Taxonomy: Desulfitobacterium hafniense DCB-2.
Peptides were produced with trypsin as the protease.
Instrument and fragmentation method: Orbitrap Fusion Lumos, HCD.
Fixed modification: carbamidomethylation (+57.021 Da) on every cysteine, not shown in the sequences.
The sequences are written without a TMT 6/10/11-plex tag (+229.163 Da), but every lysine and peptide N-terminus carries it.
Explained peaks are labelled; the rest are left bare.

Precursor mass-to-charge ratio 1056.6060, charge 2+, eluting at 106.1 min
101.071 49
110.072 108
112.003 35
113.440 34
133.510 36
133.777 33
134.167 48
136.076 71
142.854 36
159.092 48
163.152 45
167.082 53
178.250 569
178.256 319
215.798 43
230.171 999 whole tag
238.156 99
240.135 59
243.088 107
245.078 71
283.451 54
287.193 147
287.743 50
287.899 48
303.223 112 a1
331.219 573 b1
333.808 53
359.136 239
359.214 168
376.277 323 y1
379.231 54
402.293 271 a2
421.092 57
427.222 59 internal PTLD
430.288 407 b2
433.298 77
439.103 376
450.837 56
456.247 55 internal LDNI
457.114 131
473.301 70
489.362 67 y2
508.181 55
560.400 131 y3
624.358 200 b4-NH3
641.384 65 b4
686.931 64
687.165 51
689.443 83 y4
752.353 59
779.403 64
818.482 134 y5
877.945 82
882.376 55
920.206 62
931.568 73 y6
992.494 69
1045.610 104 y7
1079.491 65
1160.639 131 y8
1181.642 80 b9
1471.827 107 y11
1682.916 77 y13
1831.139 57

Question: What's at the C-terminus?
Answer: Lysine (K)

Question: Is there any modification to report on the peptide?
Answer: None.

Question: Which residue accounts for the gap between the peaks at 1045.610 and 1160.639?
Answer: Taking the difference yields 115.029, in agreement with aspartate (D), residue mass 115.027.

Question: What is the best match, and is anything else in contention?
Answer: TVPNPTLDNIEEALK
Est. probability: 0.99

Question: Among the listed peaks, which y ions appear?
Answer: y1, y2, y3, y4, y5, y6, y7, y8, y11 and y13.

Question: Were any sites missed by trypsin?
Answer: It has none.

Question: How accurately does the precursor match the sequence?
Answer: The calculated m/z equals 1056.6013; accordingly, the error equals +4.5 ppm.